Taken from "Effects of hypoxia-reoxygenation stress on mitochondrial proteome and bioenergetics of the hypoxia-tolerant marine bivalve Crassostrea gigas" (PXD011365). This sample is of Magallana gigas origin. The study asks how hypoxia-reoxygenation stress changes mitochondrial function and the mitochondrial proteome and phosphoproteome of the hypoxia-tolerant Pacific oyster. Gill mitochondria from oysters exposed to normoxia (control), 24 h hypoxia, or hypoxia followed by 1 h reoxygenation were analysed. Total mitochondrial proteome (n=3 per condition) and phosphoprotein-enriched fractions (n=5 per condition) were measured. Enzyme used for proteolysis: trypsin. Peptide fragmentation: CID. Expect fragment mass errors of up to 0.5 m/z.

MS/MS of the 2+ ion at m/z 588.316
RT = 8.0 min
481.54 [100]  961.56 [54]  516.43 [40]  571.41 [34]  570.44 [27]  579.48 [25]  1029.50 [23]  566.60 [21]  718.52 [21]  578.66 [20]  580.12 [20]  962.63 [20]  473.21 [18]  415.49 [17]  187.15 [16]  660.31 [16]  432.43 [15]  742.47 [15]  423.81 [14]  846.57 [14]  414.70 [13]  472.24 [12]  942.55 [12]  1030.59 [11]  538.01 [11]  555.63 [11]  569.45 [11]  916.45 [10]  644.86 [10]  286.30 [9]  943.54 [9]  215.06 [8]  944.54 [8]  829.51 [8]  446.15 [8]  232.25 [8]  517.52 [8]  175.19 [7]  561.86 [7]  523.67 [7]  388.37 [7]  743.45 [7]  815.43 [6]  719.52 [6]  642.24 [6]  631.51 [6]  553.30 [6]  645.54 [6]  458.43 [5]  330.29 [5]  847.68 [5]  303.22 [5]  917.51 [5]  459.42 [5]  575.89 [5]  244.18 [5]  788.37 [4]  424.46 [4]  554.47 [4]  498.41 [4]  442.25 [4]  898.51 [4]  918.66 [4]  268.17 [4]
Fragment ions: 187.15: a2, 215.06: b2, 330.29: b3, 388.37: y3, 423.81: y7++, 458.43: b4, 481.54: y8++, 498.41: y4-H2O, 516.43: y4, 517.52: y4 isotope, 538.01: y9++, 579.48: prec-H2O++, 631.51: y5, 642.24: b6-H2O, 660.31: b6, 718.52: y6, 719.52: y6 isotope, 788.37: b7, 829.51: y7-NH3, 846.57: y7, 847.68: y7 isotope, 898.51: b8-H2O, 916.45: b8, 917.51: b8 isotope, 961.56: y8, 962.63: y8 isotope, 1029.50: b9, 1030.59: b9 isotope
Best candidate: TIDQSDKQIK
Chance of being right: 99%
Next best: none
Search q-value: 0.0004; Measured neutral mass: 1174.617 Da; Order taken from the database: none